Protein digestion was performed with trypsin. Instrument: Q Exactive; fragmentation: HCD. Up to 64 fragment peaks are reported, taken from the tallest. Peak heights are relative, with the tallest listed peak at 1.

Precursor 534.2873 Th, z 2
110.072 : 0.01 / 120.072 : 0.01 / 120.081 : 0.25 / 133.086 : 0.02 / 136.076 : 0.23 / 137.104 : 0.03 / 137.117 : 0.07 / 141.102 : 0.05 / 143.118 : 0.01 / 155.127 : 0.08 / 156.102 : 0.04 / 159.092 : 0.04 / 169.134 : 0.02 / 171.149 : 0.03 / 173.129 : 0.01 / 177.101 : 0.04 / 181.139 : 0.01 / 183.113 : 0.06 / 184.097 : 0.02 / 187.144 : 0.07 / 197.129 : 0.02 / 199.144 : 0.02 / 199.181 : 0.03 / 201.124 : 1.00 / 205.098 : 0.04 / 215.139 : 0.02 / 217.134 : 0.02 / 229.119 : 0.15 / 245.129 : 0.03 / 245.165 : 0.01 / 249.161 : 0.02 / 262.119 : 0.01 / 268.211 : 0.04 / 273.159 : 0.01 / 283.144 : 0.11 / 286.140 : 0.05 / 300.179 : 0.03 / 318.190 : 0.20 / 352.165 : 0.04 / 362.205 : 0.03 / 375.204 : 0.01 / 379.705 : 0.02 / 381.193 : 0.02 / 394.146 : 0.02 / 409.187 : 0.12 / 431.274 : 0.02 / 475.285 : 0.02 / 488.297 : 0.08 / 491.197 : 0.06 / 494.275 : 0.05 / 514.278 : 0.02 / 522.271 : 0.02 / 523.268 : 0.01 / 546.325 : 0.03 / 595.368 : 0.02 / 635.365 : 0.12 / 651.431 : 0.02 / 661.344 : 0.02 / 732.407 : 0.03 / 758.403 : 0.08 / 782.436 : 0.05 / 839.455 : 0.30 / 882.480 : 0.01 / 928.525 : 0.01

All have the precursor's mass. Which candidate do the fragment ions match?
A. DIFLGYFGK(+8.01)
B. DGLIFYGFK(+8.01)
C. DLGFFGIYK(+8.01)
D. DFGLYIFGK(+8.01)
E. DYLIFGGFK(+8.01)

Answer: C
b and y ions with a match: 4 for A, 4 for B, 9 for C, 3 for D and 1 for E.

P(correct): 99%
Marked peaks:
immonium F: 120.081
immonium Y: 136.076
y1-H2O: 137.117
y1: 155.127
internal GF-CO: 177.101
a2: 201.124
internal GF: 205.098
b2: 229.119
b3: 286.140
y2-H2O: 300.179
y2: 318.190
internal GFF: 352.165
internal GFFG: 409.187
y3: 431.274
y4: 488.297
y5: 635.365
y6: 782.436
y7: 839.455